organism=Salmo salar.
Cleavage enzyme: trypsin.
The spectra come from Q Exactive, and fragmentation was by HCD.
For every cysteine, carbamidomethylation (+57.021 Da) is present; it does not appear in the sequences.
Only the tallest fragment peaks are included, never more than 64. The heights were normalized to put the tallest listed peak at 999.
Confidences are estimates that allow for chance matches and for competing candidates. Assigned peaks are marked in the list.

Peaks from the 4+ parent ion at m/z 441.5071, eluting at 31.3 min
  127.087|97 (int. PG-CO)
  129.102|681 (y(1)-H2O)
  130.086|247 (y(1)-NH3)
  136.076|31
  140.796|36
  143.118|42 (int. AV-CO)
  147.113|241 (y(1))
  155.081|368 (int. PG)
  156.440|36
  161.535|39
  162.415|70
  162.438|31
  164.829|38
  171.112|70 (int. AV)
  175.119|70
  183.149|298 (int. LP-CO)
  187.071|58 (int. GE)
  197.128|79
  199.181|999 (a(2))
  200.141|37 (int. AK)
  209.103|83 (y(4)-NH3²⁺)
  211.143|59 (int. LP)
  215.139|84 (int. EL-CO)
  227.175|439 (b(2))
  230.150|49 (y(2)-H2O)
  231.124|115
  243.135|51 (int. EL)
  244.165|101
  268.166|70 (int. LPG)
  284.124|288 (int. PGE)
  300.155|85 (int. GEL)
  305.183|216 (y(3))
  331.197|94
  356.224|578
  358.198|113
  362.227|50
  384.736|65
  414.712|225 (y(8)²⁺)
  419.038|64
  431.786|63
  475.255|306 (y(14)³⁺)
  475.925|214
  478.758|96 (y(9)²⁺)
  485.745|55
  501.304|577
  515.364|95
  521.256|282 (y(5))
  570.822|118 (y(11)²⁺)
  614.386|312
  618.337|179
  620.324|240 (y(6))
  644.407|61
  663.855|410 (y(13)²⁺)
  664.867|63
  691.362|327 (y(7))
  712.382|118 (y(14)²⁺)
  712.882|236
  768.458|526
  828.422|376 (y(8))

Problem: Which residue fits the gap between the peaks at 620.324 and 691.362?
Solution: Delta = 71.038; match: alanine (A) (residue mass 71.037).

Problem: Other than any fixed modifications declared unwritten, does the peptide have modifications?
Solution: No, nothing to report.

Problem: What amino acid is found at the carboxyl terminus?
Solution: Lysine [K].

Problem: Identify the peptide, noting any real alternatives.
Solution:
* LLLPGELAKHAVSEGTK - 99%

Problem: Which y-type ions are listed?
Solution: y1, y3, y5, y6, y7, y8, y9, y11, y13 and y14.

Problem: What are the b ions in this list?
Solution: b2.

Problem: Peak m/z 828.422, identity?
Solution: m/z 828.422 is labelled y(8), which refers to the last 8 residues (HAVSEGTK), charge 1+.

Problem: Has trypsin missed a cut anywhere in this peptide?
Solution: 1, located after K9.